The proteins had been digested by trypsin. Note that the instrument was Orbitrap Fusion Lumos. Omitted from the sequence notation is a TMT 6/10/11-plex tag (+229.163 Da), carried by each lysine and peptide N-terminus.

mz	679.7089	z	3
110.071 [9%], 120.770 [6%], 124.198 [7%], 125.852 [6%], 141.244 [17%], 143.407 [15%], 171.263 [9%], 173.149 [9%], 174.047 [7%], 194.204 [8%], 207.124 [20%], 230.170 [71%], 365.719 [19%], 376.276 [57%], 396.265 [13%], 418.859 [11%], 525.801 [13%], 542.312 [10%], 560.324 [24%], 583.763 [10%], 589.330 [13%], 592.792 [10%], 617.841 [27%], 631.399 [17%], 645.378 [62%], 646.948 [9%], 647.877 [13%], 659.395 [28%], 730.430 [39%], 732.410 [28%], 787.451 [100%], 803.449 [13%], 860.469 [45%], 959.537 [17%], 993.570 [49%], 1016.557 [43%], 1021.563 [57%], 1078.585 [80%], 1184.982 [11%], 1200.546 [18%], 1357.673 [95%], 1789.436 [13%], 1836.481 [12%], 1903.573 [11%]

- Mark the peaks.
  y1 +K = 376.276, y4 +PGD = 645.378, y5 +S = 732.410, y6 +A = 803.449, y7 +G = 860.469, y8 +V = 959.537, y9 +G = 1016.557, b4 = 560.324, b5 +V = 659.395, b6 +A = 730.430, b7 +G = 787.451, b9 +PH = 1021.563, b10 +G = 1078.585, b11^2 +V = 589.330, b12^2 +G = 617.841, b4-18 = 542.312, a5 = 631.399, a9 = 993.570, imm(H) = 110.071, whole tag = 230.170

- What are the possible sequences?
  GVSSVAGPHGVGASPGDK
Conf.: 99%

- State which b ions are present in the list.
  b4, b5, b6, b7, b9, b10, b11 and b12.

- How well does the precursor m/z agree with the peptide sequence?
  Theoretical m/z = 679.7092, thus error = -0.4 ppm.